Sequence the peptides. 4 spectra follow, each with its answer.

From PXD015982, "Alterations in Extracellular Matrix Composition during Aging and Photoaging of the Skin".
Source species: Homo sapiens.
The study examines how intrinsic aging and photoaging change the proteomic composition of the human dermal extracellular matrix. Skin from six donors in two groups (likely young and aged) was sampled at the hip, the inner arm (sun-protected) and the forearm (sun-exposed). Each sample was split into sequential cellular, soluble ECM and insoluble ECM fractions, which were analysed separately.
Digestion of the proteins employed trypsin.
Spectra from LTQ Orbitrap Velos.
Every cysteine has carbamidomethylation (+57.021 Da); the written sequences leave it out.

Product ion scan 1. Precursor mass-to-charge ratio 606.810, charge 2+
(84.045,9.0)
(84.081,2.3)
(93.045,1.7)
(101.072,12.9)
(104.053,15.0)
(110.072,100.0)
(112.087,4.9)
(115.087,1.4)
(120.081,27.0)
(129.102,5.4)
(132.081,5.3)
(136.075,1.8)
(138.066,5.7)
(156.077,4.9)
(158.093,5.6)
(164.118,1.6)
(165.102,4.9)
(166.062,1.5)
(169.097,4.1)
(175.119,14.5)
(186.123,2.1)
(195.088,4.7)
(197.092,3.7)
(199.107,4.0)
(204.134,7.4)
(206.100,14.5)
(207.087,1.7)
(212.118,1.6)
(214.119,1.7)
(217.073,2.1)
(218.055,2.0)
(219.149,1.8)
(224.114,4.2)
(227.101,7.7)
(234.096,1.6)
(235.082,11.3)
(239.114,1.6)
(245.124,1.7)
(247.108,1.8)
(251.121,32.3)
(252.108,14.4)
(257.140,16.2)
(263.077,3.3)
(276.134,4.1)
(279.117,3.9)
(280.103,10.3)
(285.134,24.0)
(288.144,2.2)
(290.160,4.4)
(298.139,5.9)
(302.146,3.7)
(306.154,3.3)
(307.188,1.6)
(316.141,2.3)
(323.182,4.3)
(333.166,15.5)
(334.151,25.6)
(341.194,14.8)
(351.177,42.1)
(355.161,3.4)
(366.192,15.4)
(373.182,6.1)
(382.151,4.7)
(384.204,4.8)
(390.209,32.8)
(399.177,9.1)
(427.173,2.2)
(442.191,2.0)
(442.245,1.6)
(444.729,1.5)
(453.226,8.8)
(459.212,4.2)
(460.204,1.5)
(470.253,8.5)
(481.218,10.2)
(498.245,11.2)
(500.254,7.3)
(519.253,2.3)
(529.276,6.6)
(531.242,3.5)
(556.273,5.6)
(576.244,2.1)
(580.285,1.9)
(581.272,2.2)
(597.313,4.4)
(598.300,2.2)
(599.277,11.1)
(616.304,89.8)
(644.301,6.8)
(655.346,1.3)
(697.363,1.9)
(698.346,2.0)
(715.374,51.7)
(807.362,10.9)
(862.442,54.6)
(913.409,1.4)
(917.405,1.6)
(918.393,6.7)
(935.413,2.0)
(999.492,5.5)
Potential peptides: {"VNHFVPEAGSR": "99%"}
Monoisotopic mass: 1211.6047 Da
Cleavages seen: 7 of 10
Order taken from the database: V1-N2, A8-S10
Peak annotations: immonium H (110.07); y6 (616.30); y8 (862.44); y7 (715.37); b3 (351.18); y4 (390.21); y5-H2O++ (251.12); immonium F (120.08); b3-NH3 (334.15); int HF (285.13); int HF-CO (257.14); b3-H2O (333.17); y1 (175.12); int NH (252.11); b4 (498.25); y6-NH3 (599.28); b4-NH3 (481.22); int NHF (399.18); immonium E-H2O (84.05); a4 (470.25); int PE (227.10); y9++ (500.25); y4-NH3 (373.18); int PEA (298.14); y1-NH3 (158.09); y9 (999.49); immonium R-NH3 (112.09); int HFV (384.20); b5 (597.31); a3 (323.18); int NH-CO (224.11); int PE-CO (199.11); b2-NH3 (197.09); y3-NH3 (302.15); int PEAG (355.16); y5 (519.25); parent-NH3++ (598.30); a2 (186.12); y7-NH3 (698.35); int PEAGS (442.19); y7-H2O (697.36); b5-NH3 (580.29); y2-NH3 (245.12); b2 (214.12)

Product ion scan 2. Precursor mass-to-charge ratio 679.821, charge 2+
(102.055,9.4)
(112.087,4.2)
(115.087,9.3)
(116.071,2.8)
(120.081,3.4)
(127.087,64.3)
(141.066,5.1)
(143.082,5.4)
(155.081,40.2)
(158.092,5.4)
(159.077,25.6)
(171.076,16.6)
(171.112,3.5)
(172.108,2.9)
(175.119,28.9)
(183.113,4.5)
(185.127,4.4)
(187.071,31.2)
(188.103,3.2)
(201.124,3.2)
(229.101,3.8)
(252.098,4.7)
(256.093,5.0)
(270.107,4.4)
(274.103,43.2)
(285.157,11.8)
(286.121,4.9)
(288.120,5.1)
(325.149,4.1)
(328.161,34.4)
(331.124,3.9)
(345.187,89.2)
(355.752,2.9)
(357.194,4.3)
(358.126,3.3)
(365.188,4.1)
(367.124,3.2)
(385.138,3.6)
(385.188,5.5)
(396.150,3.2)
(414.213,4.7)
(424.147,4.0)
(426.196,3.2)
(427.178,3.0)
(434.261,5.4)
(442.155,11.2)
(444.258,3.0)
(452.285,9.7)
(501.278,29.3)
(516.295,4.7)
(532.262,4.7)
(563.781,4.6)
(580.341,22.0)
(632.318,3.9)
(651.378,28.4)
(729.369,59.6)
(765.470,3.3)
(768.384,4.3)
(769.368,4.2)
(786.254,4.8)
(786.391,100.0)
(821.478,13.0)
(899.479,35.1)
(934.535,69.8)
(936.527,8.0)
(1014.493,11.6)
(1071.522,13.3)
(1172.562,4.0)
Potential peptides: {"GETGDLGPMGVP[Oxidation]GR": "99%"}
Monoisotopic mass: 1357.6296 Da
Cleavages seen: 11 of 13
Order taken from the database: G1-E2, P12-G13
Peak annotations: y8 (786.39); y3 (345.19); int GP-CO (127.09); y7 (729.37); int TGD (274.10); int GP (155.08); y9 (899.48); y3-NH3 (328.16); b2 (187.07); y5 (501.28); y1 (175.12); a2 (159.08); int P[Oxidation]G (171.08); y11 (1071.52); y10 (1014.49); b5-H2O (442.16); immonium E (102.06); y8-NH3++ (385.19); int P[Oxidation]G-CO (143.08); y1-NH3 (158.09); b3 (288.12); int TGD-H2O (256.09); int GPM (286.12); b3-H2O (270.11); immonium R-NH3 (112.09); y8-NH3 (769.37); y7++ (365.19); y12 (1172.56); y6 (632.32); int PM (229.10); int LG (171.11); y4 (444.26)

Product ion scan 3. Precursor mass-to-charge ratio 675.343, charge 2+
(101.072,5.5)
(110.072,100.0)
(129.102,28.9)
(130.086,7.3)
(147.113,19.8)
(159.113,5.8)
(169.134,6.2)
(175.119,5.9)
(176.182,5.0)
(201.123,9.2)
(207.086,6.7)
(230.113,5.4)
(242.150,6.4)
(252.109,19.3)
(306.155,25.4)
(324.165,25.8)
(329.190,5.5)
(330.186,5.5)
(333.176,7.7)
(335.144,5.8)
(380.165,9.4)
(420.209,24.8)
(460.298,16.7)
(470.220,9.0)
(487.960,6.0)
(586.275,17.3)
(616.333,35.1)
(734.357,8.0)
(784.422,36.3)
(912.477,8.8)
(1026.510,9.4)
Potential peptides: {"SVHNGAPAPVSGEK": "99%"}
Monoisotopic mass: 1348.6735 Da
Cleavages seen: 7 of 13
Order taken from the database: S1-H3, G5-A6, P7-A8, P9-V10, G12-E13
Peak annotations: immonium H (110.07); y8 (784.42); y6 (616.33); y1-H2O (129.10); b3 (324.17); b3-H2O (306.16); y4 (420.21); y1 (147.11); int HN (252.11); int HNGA (380.17); y11 (1026.51); int PVSGE (470.22); y10 (912.48); b8 (734.36); y3 (333.18); y1-NH3 (130.09); a2 (159.11)

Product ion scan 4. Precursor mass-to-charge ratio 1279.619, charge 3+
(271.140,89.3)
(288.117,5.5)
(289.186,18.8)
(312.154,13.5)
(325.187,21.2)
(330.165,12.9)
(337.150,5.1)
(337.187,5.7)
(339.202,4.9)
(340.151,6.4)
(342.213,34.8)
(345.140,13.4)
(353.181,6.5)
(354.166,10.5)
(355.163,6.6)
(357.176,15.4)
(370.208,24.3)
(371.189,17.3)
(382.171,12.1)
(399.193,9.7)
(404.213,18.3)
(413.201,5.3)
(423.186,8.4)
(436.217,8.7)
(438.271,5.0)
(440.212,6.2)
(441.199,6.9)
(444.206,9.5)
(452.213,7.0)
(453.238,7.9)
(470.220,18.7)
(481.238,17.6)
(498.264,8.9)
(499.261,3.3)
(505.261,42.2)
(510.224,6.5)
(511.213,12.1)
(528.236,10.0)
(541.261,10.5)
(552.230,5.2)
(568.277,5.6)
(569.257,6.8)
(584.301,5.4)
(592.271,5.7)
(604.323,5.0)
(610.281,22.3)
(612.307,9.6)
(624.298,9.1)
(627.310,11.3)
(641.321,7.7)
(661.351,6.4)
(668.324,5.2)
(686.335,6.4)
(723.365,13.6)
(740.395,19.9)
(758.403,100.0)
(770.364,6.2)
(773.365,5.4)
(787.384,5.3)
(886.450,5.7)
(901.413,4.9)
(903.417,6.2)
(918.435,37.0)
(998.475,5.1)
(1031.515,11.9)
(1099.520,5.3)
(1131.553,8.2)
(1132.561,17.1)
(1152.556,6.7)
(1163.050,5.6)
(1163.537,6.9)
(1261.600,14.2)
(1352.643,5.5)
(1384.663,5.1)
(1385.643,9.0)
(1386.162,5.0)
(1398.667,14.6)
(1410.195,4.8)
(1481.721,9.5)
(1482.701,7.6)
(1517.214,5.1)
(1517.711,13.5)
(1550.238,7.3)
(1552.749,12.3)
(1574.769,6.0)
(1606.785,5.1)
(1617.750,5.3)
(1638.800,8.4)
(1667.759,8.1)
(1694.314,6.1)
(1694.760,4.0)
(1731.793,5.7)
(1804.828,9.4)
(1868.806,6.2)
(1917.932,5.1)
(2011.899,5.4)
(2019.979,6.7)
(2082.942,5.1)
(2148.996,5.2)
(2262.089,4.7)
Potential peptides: {"VGNVQELSELSEQVLETLHDAM[Oxidation]HETLCPGVTDAAK": "99%"}
Monoisotopic mass: 3835.8244 Da
Cleavages seen: 21 of 34
Order taken from the database: V1-N3, S8-L10, S11-V14, L15-E16, T17-L18, H19-A21, A33-K35
Peak annotations: y8 (758.40); b3 (271.14); y5 (505.26); y9 (918.44); a4 (342.21); b4 (370.21); b6-NH3 (610.28); b7 (740.40); y3 (289.19); int PGVTD (470.22); y4 (404.21); b5-NH3 (481.24); y8-NH3++ (371.19); y11 (1132.56); int VQE (357.18); y13 (1398.67); y12 (1261.60); b7-NH3 (723.37); int ELS-H2O (312.15); int SEQ (345.14); int ELS (330.17); y15-CH4SO (1552.75); y10 (1031.52); b6 (627.31); int PGVTDA (541.26); int SEQV (444.21); y17-CH4SO (1804.83); b5 (498.26); y16-CH4SO (1667.76); b4-NH3 (353.18); y7 (661.35); y17 (1868.81); y21++ (1163.05); y25-CH4SO++ (1352.64); int TDA (288.12); y14++ (773.37); y25++ (1384.66); y19 (2082.94); y6 (604.32); y9-NH3 (901.41)